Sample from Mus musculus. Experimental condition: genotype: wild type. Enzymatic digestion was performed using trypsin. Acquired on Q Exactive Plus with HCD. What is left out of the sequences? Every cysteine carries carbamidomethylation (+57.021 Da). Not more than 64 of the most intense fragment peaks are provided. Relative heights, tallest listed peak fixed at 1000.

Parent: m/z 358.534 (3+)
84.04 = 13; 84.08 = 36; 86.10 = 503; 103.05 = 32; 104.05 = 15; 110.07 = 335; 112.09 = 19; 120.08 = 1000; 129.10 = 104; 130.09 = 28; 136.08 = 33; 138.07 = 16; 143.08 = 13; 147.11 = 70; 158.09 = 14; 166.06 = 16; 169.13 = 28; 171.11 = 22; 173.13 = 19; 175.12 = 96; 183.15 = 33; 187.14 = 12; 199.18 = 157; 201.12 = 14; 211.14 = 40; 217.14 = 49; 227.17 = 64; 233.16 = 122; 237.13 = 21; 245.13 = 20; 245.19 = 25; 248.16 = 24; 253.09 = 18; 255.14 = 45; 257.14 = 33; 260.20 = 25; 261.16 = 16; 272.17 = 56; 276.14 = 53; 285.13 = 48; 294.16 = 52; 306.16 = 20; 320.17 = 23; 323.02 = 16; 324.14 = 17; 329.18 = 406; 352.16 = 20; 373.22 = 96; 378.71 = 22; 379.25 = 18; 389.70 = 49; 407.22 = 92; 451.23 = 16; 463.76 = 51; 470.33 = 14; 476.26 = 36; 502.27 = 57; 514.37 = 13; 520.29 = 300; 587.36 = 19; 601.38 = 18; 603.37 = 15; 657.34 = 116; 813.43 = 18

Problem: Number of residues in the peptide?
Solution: 9 residues.

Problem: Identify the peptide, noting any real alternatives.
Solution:
#1 FLGVHFTPR (very strong, 99%)

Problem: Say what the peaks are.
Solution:
| m/z | ion |
|---|---|
| 86.10 | imm. L/I |
| 110.07 | imm. H |
| 112.09 | imm. R-NH3 |
| 120.08 | imm. F |
| 158.09 | y1-NH3 |
| 171.11 | LG internal |
| 175.12 | y1 |
| 233.16 | a2 |
| 237.13 | VH internal |
| 255.14 | y2-NH3 |
| 257.14 | HF-CO internal |
| 261.16 | b2 |
| 272.17 | y2 |
| 285.13 | HF internal |
| 294.16 | GVH internal |
| 320.17 | y5-H2O++ |
| 329.18 | y5++ |
| 373.22 | y3 |
| 378.71 | y6++ |
| 407.22 | y7++ |
| 463.76 | y8++ |
| 502.27 | y4-H2O |
| 520.29 | y4 |
| 657.34 | y5 |
| 813.43 | y7 |

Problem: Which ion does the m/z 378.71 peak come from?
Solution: m/z: 378.71 | Ion: y6++ | Description: the last 6 residues (VHFTPR), charge 2+

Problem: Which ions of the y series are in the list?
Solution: y1, y2, y3, y4, y5, y6, y7 and y8.

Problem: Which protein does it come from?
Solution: L-2-hydroxyglutarate dehydrogenase, mitochondrial (L2hgdh, Q91YP0), residues 311 to 319.

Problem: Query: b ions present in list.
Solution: b2.